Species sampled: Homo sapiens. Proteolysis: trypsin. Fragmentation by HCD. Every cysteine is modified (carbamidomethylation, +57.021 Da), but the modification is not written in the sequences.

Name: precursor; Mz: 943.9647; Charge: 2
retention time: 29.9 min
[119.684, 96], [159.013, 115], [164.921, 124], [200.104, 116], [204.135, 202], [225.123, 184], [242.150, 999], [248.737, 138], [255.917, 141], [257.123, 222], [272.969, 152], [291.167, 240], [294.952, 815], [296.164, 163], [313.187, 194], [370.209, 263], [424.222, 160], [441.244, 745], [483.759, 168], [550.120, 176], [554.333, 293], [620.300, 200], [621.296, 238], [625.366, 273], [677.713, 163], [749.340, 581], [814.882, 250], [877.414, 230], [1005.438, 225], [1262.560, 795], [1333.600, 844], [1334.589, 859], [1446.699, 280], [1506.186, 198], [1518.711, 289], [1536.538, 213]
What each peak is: 200.104 = int. QA; 204.135 = y2; 225.123 = b2-NH3; 242.150 = b2; 257.123 = int. QQ; 291.167 = y3; 313.187 = int. QAL; 370.209 = b3; 424.222 = b4-NH3; 441.244 = b4; 554.333 = b5; 620.300 = y6; 625.366 = b6; 749.340 = y7; 814.882 = y15-NH3(2+); 1262.560 = y11; 1333.600 = y12
Best hit: LQQALAEQQQQ[Deamidated]NNTSGK - strong; alternatively LQQALAEQQQ[Deamidated]QNNTSGK - very weak
The fragments leave the site open.
PTMs: deamidation on Q11; Calculated monoisotopic mass: 1885.9130 Da; Error: +1.0 ppm; Intensity explained: 58%; Cleavages seen: 9 of 16; Taxon: Homo sapiens; Observed mass: 1885.915 Da